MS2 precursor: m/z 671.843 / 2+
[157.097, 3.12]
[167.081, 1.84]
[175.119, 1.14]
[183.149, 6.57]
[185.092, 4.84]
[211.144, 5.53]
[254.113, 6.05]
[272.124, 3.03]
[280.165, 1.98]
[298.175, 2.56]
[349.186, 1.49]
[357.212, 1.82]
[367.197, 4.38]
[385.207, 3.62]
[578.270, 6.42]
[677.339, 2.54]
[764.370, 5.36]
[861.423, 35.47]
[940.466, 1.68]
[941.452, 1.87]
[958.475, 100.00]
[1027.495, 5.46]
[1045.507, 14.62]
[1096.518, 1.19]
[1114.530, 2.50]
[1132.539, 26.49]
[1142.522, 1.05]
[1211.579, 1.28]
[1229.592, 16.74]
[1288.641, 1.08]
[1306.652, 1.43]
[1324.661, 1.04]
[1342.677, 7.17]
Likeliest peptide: LPSSPPSVGSVC(+57.02)R, confident, 99%
Modifications: carbamidomethylation on C12; Monoisotopic mass: 1341.6711 Da; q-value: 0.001; Observed mass: 1341.671 Da; Order not shown by the fragments: G9-C12
Labelled peaks: int(VG) 157.097; int(PS-18) 167.081; y1 175.119; a2 183.149; int(PS) 185.092; b2 211.144; int(PSS-18) 254.113; int(PSS) 272.124; b3-18 280.165; b3 298.175; a4 357.212; b4-18 367.197; b4 385.207; y5 578.270; y6 677.339; y7 764.370; y8 861.423; y9-18 940.466; y9-17 941.452; y9 958.475; y10-18 1027.495; y10 1045.507; y11-18 1114.530; y11 1132.539; y12-18 1211.579; y12 1229.592; p 1342.677

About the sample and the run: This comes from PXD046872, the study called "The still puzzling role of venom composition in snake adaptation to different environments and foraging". Conditions of this sample: material: venom (pooled per species); extract: in-solution tryptic digest (FASP); setting: wild-caught, Amazon rainforest. The proteins underwent trypsin digestion. Instrument | Orbitrap Exploris 480.